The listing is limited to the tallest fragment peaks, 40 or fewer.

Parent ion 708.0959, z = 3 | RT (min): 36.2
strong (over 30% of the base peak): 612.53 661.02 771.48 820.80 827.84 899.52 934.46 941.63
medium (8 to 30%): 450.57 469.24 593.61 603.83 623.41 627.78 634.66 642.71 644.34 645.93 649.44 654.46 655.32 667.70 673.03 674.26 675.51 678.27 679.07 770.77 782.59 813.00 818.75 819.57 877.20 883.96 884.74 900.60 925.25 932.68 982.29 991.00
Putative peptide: AAVNIIKKRTKPFKRHQS 0.50; AAINIVKKRTKPFKRHQS 0.40
Precursor neutral mass: 2121.266 Da
What each peak is under the best match:
469.24,b5
612.53,b11²⁺
655.32,y5
661.02,b12²⁺ or y16³⁺
827.84,y13²⁺
883.96,y14²⁺
899.52,y7
900.60,y7 iso1
991.00,y16²⁺

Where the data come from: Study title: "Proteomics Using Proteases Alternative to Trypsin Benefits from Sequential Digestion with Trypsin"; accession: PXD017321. Sample origin: Schizosaccharomyces pombe OY26. Conditions of this sample: strain: oy26; material: whole cell lysate; extract: in-gel digest with AspN. Cleaved with Asp-N. Mass spectrometer: LTQ Orbitrap Elite. Fragmentation method: CID. Low-resolution MS/MS; allow 0.5 m/z on fragment masses.